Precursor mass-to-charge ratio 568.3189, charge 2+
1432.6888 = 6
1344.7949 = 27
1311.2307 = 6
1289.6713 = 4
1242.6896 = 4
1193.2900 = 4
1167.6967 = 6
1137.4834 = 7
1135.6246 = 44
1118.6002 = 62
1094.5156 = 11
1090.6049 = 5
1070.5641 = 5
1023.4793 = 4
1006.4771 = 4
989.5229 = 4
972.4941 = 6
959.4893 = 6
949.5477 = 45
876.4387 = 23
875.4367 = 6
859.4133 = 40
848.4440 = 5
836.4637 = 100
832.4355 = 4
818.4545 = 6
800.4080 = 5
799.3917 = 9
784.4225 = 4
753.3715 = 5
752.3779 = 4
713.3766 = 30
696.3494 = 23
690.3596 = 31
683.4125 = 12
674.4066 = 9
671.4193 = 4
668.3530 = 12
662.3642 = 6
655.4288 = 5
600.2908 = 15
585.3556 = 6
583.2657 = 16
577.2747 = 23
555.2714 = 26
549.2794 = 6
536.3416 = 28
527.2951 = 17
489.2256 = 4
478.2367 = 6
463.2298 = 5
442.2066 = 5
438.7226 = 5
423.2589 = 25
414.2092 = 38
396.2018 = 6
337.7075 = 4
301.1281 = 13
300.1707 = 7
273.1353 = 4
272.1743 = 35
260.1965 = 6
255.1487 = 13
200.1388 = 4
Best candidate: WLYHLYIK
Certainty: 99%
Not ruled out: none
Molecular formula: C59H82N12O11
Matched intensity: 50%
Protein match: Protein VAC14 homolog (Vac14, Q80WQ2)
Location: 424-431
Protein's organism: Mus musculus
Precursor neutral mass: 1134.623 Da
Labelled peaks:
mz,ion
260.20,y2
272.17,a2
300.17,b2
414.21,int LYH
423.26,y3
438.72,b6 2+
463.23,b3
527.30,int LYHL
536.34,y4
577.27,int YHLY
600.29,b4
713.38,b5
836.46,y6
848.44,a6
876.44,b6
949.55,y7
989.52,b7
1135.62,prec

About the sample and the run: Sample source (organism): Mus musculus. The sample: treatment: proximity-dependent biotinylation of Lima1 interactors; extract: anti-biotin antibody enrichment of biotinylated peptides. The proteins had been digested by trypsin. Data acquired on timsTOF Pro. Processing: isotope clusters collapsed and converted to charge 1; other peaks left as measured.